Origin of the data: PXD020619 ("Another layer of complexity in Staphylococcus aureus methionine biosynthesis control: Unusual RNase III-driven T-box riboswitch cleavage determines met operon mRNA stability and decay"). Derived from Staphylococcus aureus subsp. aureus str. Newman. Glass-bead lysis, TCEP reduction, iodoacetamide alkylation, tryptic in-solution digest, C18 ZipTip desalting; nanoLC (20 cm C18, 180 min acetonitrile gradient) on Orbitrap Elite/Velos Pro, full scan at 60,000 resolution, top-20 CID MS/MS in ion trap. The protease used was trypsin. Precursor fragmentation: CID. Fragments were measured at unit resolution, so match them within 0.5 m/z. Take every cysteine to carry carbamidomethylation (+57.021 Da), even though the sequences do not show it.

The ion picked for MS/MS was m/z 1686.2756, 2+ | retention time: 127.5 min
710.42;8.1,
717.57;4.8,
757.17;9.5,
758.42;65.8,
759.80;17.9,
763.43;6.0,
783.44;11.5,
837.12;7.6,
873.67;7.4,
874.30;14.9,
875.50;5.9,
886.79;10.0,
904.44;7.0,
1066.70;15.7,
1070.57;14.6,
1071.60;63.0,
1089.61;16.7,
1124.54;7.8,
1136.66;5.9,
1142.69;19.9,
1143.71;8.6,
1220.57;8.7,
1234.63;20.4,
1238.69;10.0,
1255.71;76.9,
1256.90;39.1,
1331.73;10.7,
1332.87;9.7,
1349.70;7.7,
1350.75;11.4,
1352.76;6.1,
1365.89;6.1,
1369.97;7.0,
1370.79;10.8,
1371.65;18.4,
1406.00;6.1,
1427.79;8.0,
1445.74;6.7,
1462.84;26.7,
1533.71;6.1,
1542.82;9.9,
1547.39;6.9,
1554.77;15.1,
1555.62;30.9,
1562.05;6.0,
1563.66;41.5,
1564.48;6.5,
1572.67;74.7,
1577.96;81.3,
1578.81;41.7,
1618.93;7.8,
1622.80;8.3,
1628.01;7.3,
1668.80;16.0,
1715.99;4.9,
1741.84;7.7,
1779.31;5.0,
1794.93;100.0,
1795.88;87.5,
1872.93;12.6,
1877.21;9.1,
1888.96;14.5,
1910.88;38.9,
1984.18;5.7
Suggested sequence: LDEK[Label:13C(6)15N(2)]GEPTLELNDDGGYFDLAPTDLGENCR[Label:13C(6)15N(4)]
Assignment confidence: 0.90
Modifications: a heavy SILAC label on K4 and a heavy SILAC label on R30 | Intensity explained: 58% | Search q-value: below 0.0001 | Observed mass: 3370.537 Da
Ions assigned: 1794.93 (y16+), 1795.88 (y16+ isotope), 1577.96 (b14+), 1255.71 (y11+), 1572.67 (y28++), 758.42 (y6+), 1071.60 (y9+), 1578.81 (b14+ isotope), 1256.90 (y11+ isotope), 1462.84 (b13+), 1142.69 (y10+), 1370.79 (y12+), 1238.69 (y11-NH3+ or y22-H2O++), 1143.71 (y10+ isotope), 1124.54 (y10-H2O+), 873.67 (y7+), 1445.74 (b13-NH3+), 1352.76 (y12-H2O+)